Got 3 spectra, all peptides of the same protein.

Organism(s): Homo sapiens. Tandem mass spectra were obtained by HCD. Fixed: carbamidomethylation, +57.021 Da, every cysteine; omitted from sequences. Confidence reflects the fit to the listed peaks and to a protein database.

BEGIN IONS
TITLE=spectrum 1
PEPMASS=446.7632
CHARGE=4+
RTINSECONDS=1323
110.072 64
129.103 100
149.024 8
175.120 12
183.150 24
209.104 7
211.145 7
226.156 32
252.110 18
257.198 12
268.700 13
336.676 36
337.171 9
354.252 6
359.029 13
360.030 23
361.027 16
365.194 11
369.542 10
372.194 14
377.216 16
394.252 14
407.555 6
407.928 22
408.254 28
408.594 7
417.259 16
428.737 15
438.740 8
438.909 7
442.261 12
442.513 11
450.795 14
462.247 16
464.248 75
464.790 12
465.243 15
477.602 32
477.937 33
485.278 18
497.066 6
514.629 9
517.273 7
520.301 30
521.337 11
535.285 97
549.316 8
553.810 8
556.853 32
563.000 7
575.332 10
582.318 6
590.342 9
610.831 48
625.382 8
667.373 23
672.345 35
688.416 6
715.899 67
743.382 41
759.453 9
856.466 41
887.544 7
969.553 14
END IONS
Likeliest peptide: PKKPIGGHILAHASTTR
Estimated confidence: 99%
Other contenders: -
Interpreted peaks: 110.072 is imm H | 175.120 is y1 | 183.150 is int PI-28 | 209.104 is int AH | 211.145 is int PI | 226.156 is b2 | 252.110 is int GGH | 257.198 is int KK | 336.676 is y6(2+) | 354.252 is b3 | 365.194 is int IGGH | 369.542 is y10(3+) | 372.194 is y7(2+) | 377.216 is y3 | 407.555 is y12(3+) | 408.254 is b8(2+) | 417.259 is b12(3+) | 428.737 is y8(2+) | 442.261 is prec-18(4+) | 442.513 is prec-18(4+) isotope | 462.247 is int PIGGH | 464.248 is y4 | 464.790 is b9(2+) | 477.602 is y14(3+) | 477.937 is y14(3+) isotope | 485.278 is y9(2+) | 517.273 is y5-18 | 520.301 is y15(3+) | 521.337 is b10(2+) | 535.285 is y5 | 553.810 is y10(2+) | 556.853 is b11(2+) | 563.000 is y16(3+) | 575.332 is int PIGGHI | 582.318 is y11(2+) | 610.831 is y12(2+) | 625.382 is b12(2+) | 667.373 is y13(2+) | 672.345 is y6 | 715.899 is y14(2+) | 743.382 is y7 | 856.466 is y8 | 969.553 is y9

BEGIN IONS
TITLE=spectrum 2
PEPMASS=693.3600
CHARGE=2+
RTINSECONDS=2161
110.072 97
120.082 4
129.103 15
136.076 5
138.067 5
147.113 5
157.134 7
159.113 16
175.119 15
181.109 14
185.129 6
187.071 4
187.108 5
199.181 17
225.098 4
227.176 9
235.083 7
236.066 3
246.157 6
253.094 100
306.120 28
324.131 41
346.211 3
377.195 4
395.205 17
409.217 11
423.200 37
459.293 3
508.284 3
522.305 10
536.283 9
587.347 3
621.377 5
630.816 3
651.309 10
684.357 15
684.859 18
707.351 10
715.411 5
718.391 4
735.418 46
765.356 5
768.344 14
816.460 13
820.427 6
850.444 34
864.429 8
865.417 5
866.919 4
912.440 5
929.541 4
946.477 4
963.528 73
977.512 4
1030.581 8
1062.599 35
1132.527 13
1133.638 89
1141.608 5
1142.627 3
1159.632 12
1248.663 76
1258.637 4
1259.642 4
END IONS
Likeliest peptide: HDAVLDNVLYAR
Estimated confidence: 90%
Other contenders: -
Interpreted peaks: 110.072 is imm H | 136.076 is imm Y | 175.119 is y1 | 187.071 is int DA | 225.098 is a2 | 235.083 is b2-18 | 246.157 is y2 | 253.094 is b2 | 306.120 is b3-18 | 324.131 is b3 | 395.205 is a4 | 409.217 is y3 | 423.200 is b4 | 522.305 is y4 | 536.283 is b5 | 621.377 is y5 | 651.309 is b6 | 684.357 is prec-18(2+) | 684.859 is prec-18(2+) isotope | 718.391 is y6-17 | 735.418 is y6 | 765.356 is b7 | 850.444 is y7 | 864.429 is b8 | 963.528 is y8 | 977.512 is b9 | 1062.599 is y9 | 1133.638 is y10 | 1248.663 is y11

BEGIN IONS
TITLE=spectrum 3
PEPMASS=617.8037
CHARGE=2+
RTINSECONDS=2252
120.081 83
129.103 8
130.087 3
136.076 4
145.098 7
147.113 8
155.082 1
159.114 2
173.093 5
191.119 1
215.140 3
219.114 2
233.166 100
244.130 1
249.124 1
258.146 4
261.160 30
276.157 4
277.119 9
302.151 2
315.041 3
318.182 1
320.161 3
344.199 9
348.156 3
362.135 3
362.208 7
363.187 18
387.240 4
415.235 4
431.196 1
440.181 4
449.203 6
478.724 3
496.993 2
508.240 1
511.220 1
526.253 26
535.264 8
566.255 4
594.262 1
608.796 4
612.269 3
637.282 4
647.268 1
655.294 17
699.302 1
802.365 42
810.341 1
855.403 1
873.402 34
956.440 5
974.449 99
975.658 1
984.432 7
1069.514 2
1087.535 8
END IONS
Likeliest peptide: FLTAFEYSEK
Estimated confidence: 99%
Other contenders: -
Interpreted peaks: 120.081 is imm F | 129.103 is y1-18 | 130.087 is y1-17 | 136.076 is imm Y | 145.098 is int TA-28 | 147.113 is y1 | 155.082 is int TA-18 | 173.093 is int TA | 191.119 is int AF-28 | 215.140 is int LT | 219.114 is int AF | 233.166 is a2 | 249.124 is int FE-28 | 258.146 is y2-18 | 261.160 is b2 | 276.157 is y2 | 277.119 is int FE | 302.151 is int TAF-18 | 320.161 is int TAF | 344.199 is b3-18 | 348.156 is int AFE | 362.208 is b3 | 363.187 is y3 | 415.235 is b4-18 | 440.181 is int FEY | 449.203 is int TAFE | 478.724 is y8-18(2+) | 508.240 is y4-18 | 511.220 is int AFEY | 526.253 is y4 | 535.264 is y9-18(2+) | 608.796 is prec-18(2+) | 637.282 is y5-18 | 655.294 is y5 | 802.365 is y6 | 873.402 is y7 | 956.440 is y8-18 | 974.449 is y8 | 1069.514 is y9-18 | 1087.535 is y9

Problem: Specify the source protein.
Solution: Meiotic recombination protein DMC1/LIM15 homolog (DMC1, Q14565).

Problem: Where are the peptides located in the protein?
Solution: FLTAFEYSEK (85-94), HDAVLDNVLYAR (181-192), PKKPIGGHILAHASTTR (284-300).

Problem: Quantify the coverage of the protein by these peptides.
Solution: Coverage = 39/340 residues = 11%.